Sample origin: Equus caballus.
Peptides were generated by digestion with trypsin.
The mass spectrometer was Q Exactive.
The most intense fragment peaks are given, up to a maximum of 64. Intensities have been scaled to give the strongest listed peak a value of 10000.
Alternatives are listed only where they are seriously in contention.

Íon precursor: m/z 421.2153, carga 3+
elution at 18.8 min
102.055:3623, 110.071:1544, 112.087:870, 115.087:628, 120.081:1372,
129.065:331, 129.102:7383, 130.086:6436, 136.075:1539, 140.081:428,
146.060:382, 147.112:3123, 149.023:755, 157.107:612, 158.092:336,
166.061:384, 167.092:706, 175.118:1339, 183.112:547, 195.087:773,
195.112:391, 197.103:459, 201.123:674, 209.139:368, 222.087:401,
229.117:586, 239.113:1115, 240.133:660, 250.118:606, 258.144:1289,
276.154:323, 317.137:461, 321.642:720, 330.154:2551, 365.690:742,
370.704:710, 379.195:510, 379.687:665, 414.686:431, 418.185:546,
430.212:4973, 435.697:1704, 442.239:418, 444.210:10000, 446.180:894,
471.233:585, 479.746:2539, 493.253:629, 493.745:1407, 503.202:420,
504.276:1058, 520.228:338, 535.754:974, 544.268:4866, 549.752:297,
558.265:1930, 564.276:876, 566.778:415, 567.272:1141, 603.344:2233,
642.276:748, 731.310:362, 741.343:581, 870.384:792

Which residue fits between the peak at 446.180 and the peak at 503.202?
Spacing 57.022 -> glycine (G), residue mass 57.021.

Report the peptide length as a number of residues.
Number of residues: 10.

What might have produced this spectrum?
RC[+57.0215]EGRVEVEK [secure]

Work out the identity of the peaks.
y1 (147.112); y2 (276.154); b2 (317.137); b3 (446.180); b4 (503.202); b5^2 (330.154); b6^2 (379.687); b7^2 (444.210); b8^2 (493.745); b9^2 (558.265); y1-18 (129.102); y1-17 (130.086); y2-18 (258.144); b5-17 (642.276); b5-17^2 (321.642); b6-17 (741.343); b7-17 (870.384); b7-17^2 (435.697); b9-17^2 (549.752); a3 (418.185); internal-VE-28 (201.123); internal-VE (229.117); internal-EGRV (442.239); E immonium (102.055); R-17 immonium (112.087)

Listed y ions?
y1 and y2.

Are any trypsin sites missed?
2, namely after R1 and R5.

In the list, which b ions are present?
b2, b3, b4, b5, b6, b7, b8 and b9.

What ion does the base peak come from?
The ion b7^2 gives the peak at m/z 444.210; it corresponds to the first 7 residues (RCEGRVE), charge 2+.